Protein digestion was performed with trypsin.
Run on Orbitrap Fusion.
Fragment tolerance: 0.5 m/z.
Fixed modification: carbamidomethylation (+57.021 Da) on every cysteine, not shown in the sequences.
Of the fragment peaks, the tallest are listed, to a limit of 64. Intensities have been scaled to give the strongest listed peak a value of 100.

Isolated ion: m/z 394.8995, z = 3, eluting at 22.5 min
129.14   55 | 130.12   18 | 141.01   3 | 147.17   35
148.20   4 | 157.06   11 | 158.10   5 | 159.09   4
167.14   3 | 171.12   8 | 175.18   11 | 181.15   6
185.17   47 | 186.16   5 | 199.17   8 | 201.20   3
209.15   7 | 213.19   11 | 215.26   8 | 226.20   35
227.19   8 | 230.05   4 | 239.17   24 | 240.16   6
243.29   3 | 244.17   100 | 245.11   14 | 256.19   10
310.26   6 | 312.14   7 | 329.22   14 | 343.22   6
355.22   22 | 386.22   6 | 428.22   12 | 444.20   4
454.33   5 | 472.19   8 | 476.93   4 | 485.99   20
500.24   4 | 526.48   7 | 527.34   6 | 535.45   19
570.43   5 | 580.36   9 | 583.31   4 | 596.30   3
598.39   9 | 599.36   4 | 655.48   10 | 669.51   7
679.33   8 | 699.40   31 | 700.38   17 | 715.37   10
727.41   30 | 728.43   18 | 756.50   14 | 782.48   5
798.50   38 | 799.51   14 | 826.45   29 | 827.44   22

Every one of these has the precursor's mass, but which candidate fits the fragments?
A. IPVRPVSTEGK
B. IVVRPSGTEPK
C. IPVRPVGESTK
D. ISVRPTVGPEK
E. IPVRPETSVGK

Answer: B

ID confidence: 99%
Identified fragments: y1-H2O = 129.14, y1 = 147.17, a2 = 185.17, b2 = 213.19, y2-H2O = 226.20, y2 = 244.17, b3 = 312.14, b7++ or y3-H2O = 355.22, y9++ = 485.99, y10++ = 535.45, y7 = 715.37